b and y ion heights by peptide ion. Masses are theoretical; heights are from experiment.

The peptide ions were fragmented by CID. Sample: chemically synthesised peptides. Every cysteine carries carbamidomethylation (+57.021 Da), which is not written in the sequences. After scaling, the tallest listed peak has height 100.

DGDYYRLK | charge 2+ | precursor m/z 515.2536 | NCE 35
173.056 3 b2
260.197 2 y2
288.083 9 b3
371.716 32 y5++
385.659 1 b6++
416.298 11 y3
429.229 10 y6++
442.201 2 b7++
451.146 3 b4
457.740 100 y7++
579.361 22 y4
614.209 2 b5
742.425 17 y5
770.310 5 b6
857.452 3 y6
883.394 8 b7

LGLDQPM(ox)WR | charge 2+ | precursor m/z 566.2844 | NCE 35
171.113 2 b2
175.119 3 y1
284.197 5 b3
361.198 6 y2
367.176 4 y5++
399.224 22 b4
424.690 2 y6++
481.232 21 y7++
508.234 4 y3
509.742 14 y8++
527.282 21 b5
605.286 100 y4
624.335 1 b6
733.345 36 y5
771.371 3 b7
848.372 28 y6
957.450 4 b8
961.456 3 y7
1018.477 5 y8

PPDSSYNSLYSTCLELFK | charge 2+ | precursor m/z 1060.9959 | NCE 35
310.140 7 b3
397.172 8 b4
407.265 20 y3
484.204 9 b5
536.308 15 y4
580.786 2 y9++
637.328 3 y10++
647.267 18 b6
649.392 16 y5
680.844 3 y11++
761.310 35 b7
809.423 24 y6
819.398 2 y13++
848.342 21 b8
906.430 4 y15++
910.470 36 y7
961.426 54 b9
963.943 4 y16++
997.502 100 y8
1012.469 37 y17++
1124.490 60 b10
1160.566 79 y9
1211.521 18 b11
1273.650 30 y10
1312.569 12 b12
1360.682 43 y11
1472.600 12 b13
1474.725 34 y12
1585.684 5 b14
1637.788 16 y13
1714.726 25 b15
1724.820 7 y14
1811.852 15 y15
1827.811 16 b16
1926.879 4 y16
1974.879 4 b17

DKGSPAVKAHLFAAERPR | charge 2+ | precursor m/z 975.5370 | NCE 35
428.273 2 y3
781.949 6 y14++
783.436 1 b8
825.465 2 y15++
839.955 5 b16++
846.458 2 y7
854.473 8 b9
888.481 4 b17++
918.024 100 y17++
959.542 2 y8
1096.601 2 y9
1104.616 1 b11
1167.638 3 y10
1295.733 2 y11
1522.801 3 b15
1678.902 1 b16

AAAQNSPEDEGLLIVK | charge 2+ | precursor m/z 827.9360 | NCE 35
246.181 4 y2
342.177 4 b4
359.265 9 y3
456.220 6 b5
472.349 10 y4
508.287 3 y9++
543.252 10 b6
556.814 2 y10++
585.433 2 y5
640.305 1 b7
642.455 10 y6
657.351 1 y12++
721.380 13 y13++
756.899 24 y14++
769.348 1 b8
771.497 9 y7
792.417 2 y15++
884.374 4 b9
886.524 6 y8
1013.417 3 b10
1015.567 2 y9
1112.620 100 y10
1183.523 6 b12
1199.652 35 y11
1296.607 15 b13
1313.695 25 y12
1409.691 12 b14
1508.759 5 b15

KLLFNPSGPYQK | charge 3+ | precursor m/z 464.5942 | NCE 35
147.113 4 y1
268.147 15 y4++
296.658 15 y5++
308.694 7 b5++
355.270 7 b3
357.221 11 b6++
388.701 100 y7++
400.737 78 b7++
429.248 7 b8++
438.235 4 y3
502.339 15 b4
519.256 19 y9++
535.287 33 y4
592.309 96 y5
616.382 44 b5
623.335 81 b11++
632.340 7 y11++
679.341 11 y6
776.394 7 y7
800.466 4 b7

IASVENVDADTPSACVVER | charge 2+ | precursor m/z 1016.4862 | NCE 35
304.162 1 y2
371.229 2 b4
403.230 8 y3
500.271 4 b5
502.298 7 y4
567.266 1 y10++
614.314 4 b6
660.298 1 y12++
662.329 20 y5
713.383 17 b7
733.366 5 y6
820.398 3 y7
828.410 15 b8
831.375 5 y15++
880.910 2 y16++
899.447 16 b9
917.451 100 y8
924.426 8 y17++
959.944 3 y18++
1115.521 39 b11
1133.526 32 y10
1204.563 23 y11
1212.574 2 b12
1299.606 2 b13
1319.590 63 y12
1370.643 5 b14
1418.658 10 y13
1530.674 1 b15
1532.701 11 y14
1629.742 4 b16
1661.744 7 y15
1728.811 2 b17
1857.854 2 b18

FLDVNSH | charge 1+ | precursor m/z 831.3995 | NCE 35
243.109 15 y2
261.160 13 b2
357.152 65 y3
376.187 52 b3
456.220 87 y4
475.255 36 b4
571.247 100 y5
589.298 28 b5
676.330 96 b6
684.331 9 y6

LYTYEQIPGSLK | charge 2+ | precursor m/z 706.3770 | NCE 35
260.197 2 y2
277.155 7 b2
347.229 2 y3
378.202 7 b3
404.250 2 y4
501.303 100 y5
541.266 1 b4
568.303 16 y10++
614.387 14 y6
649.835 7 y11++
670.308 9 b5
742.446 16 y7
798.367 9 b6
871.488 22 y8
911.451 48 b7
1008.504 1 b8
1034.552 14 y9
1065.525 1 b9
1135.599 33 y10
1152.557 3 b10
1265.641 3 b11